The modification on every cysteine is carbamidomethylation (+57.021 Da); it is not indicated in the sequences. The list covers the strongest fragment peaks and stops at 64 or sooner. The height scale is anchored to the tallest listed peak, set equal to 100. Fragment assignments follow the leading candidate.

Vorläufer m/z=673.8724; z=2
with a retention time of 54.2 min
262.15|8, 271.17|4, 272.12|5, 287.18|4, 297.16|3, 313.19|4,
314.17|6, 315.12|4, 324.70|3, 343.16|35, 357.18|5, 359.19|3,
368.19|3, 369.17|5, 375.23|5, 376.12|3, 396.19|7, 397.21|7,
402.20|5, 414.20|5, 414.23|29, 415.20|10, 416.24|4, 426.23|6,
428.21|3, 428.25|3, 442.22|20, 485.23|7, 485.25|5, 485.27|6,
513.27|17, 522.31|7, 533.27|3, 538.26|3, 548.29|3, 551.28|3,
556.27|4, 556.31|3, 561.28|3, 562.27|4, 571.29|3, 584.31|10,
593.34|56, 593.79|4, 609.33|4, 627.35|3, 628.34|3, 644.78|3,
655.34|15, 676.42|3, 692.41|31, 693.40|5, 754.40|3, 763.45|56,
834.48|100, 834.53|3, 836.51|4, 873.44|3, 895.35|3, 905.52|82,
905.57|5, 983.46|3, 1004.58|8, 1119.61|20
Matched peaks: {"834.48": "y8", "905.52": "y9", "593.34": "y5", "763.45": "y7", "343.16": "b4", "692.41": "y6", "414.23": "a5", "442.22": "b5", "1119.61": "y11", "513.27": "b6", "655.34": "b8", "584.31": "b7", "262.15": "y2", "1004.58": "y10", "522.31": "y4", "485.27": "a6", "375.23": "y3", "357.18": "internal-DVAA", "272.12": "internal-GVD", "313.19": "internal-VAAA", "556.31": "a7", "754.40": "b9"}
Matches:
1. AGVDVAAAVAFLSR (confidence 99%)
Mods: none
Calculated mass: 1345.7354 Da
Share of listed intensity explained: 75%
Cleavages seen: 10 of 13
Measured neutral mass: 1345.730 Da
Termini: one end was not made by the enzyme

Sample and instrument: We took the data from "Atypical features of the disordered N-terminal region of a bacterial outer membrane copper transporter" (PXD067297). Sample from Caulobacter vibrioides NA1000. Sample details: strain: NA1000; medium: PYE. Proteins were cut into peptides with trypsin. MS used: timsTOF Pro.